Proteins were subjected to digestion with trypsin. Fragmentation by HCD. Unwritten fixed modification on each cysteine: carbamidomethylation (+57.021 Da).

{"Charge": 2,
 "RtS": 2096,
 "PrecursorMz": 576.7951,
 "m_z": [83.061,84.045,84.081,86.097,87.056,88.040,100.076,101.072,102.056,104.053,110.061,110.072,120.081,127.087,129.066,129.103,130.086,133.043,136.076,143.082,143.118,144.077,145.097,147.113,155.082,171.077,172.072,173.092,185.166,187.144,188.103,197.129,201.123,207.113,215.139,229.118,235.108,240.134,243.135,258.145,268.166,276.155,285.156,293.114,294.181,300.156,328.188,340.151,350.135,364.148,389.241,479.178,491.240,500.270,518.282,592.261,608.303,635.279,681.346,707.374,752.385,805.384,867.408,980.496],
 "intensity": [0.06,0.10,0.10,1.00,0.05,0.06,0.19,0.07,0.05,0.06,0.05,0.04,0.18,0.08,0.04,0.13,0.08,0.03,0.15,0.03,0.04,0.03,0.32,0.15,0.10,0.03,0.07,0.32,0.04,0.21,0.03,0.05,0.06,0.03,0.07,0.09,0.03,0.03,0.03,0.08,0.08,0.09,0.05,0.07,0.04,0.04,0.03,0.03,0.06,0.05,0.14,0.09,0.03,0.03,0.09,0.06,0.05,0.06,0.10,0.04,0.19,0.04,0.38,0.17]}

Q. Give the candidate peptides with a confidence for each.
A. ATLDAYELEK (99%)

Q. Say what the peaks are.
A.
86.10 imm. L/I
867.41 y7
145.10 a2
173.09 b2
187.14 internal TL-CO
752.39 y6
980.50 y8
136.08 imm. Y
147.11 y1
389.24 y3
129.10 y1-H2O
681.35 y5
84.05 imm. E-H2O
84.08 imm. K-NH3
155.08 b2-H2O
276.16 y2
229.12 internal LD
518.28 y4
479.18 internal DAYE
130.09 y1-NH3
258.15 y2-H2O
268.17 b3-H2O
293.11 internal YE
215.14 internal TL
201.12 internal LD-CO
350.14 internal DAY
88.04 imm. D
102.06 imm. E
197.13 internal TL-H2O
364.15 internal AYE
300.16 internal LDA
235.11 internal AY
500.27 y4-H2O
243.14 internal EL
207.11 internal AY-CO

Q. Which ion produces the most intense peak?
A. m/z 86.097, ion imm. L/I, the immonium ion of leucine or isoleucine.

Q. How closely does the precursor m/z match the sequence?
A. The calculated m/z comes out at 576.7928, for an error of +4.0 ppm.